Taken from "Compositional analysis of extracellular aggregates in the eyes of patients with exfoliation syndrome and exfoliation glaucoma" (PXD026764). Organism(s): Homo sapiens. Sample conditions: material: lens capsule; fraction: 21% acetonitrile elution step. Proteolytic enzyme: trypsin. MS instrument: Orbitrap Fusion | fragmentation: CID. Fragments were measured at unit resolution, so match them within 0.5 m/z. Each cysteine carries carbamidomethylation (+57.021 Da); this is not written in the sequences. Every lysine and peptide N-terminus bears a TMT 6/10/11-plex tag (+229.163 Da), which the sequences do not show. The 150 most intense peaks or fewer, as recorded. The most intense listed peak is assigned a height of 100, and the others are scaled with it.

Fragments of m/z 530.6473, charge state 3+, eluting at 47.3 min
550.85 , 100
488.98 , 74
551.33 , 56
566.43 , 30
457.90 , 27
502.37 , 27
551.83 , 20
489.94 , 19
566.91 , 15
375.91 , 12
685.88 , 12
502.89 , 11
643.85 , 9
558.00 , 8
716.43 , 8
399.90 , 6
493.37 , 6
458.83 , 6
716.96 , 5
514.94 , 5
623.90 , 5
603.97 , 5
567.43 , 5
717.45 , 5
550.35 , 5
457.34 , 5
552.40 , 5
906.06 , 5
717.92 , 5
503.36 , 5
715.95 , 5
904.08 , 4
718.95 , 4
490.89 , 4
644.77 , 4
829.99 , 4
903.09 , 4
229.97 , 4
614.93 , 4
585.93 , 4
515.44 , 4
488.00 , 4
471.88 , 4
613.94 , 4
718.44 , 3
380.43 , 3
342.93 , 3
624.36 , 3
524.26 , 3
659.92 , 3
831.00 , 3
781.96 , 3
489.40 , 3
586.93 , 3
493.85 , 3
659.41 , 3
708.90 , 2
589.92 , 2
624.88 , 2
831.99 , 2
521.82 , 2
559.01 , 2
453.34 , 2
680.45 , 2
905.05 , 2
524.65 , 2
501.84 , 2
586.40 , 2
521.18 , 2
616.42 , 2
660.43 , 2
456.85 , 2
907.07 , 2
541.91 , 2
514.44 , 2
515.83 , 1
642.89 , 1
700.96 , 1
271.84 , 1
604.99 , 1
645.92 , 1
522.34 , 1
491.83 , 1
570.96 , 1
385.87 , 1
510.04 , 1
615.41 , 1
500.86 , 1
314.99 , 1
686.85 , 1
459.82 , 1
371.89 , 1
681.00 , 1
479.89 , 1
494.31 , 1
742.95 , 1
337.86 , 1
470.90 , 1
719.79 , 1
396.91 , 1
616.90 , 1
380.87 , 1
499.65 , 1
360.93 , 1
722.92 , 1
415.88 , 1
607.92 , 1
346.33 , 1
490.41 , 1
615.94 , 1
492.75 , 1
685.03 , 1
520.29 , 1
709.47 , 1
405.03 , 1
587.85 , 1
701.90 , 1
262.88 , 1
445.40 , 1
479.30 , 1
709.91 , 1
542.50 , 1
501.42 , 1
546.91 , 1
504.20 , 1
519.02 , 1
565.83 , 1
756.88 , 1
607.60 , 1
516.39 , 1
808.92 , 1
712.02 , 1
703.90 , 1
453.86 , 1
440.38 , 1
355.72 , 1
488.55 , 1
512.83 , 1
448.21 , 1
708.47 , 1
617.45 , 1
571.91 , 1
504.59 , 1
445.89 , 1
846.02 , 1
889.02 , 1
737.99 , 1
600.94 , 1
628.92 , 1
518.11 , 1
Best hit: LN[Deamidated]GVSERDLK
Confidence in the match: 0.95
Modified residues: deamidation on N2 | Chemical formula: C63[13C]8H122N16[15N]2O22 | Theoretical neutral mass: 1588.9190 Da | Precursor error: +0.7 ppm | Explained intensity: 38% | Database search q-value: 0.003 | Protein match: Secreted frizzled-related protein 2 (SFRP2, Q96HF1) | Protein positions: 224-233 | Taxon: Homo sapiens
Fragment annotation: b1 = 342.93 | y1 = 375.91 | b2 = 457.90 | b2+i = 458.83 | y2 = 488.98 | b3 = 514.94 | b8²⁺ = 550.85 | y8²⁺ = 566.43 | b4 = 613.94 | b6 = 829.99